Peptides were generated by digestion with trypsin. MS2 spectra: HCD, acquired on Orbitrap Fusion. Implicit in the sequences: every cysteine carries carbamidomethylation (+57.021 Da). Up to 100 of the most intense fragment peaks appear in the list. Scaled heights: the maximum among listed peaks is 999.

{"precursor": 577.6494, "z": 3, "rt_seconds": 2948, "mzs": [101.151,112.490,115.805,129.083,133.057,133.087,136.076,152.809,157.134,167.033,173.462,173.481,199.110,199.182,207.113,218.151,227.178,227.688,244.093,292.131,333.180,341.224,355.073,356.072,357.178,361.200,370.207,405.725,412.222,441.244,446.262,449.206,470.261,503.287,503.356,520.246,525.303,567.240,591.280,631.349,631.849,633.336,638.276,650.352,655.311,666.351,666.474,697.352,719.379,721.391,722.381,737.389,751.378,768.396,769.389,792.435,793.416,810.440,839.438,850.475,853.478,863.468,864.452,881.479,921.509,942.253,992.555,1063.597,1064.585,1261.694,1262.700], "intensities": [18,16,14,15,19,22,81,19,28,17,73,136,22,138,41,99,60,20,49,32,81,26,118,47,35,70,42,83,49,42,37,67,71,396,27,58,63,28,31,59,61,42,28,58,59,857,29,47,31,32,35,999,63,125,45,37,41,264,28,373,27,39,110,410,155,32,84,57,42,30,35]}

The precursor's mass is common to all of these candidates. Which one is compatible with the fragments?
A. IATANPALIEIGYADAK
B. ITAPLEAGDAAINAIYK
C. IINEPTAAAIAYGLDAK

Choose C, IINEPTAAAIAYGLDAK. b and y ions with a match: 3 for A, 0 for B and 17 for C.

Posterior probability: 0.99
Annotated peaks:
  136.08 immonium Y
  199.11 internal-PT
  199.18 a2
  218.15 y2
  227.18 b2
  244.09 internal-NE
  292.13 internal-AYG
  333.18 y3
  341.22 b3
  357.18 internal-INE
  412.22 internal-PTAAA
  446.26 y4
  449.21 internal-YGLD
  470.26 b4
  503.29 y5
  631.35 y13^2
  631.85 y13^2 13C
  650.35 b6-H2O
  666.35 y6
  719.38 y7-H2O
  721.39 b7-H2O
  722.38 b7-NH3
  737.39 y7
  792.44 b8-H2O
  793.42 b8-NH3
  810.44 b8
  850.48 y8
  863.47 b9-H2O
  864.45 b9-NH3
  881.48 b9
  921.51 y9
  992.56 y10
  1063.60 y11
  1261.69 y13
  1262.70 y13 13C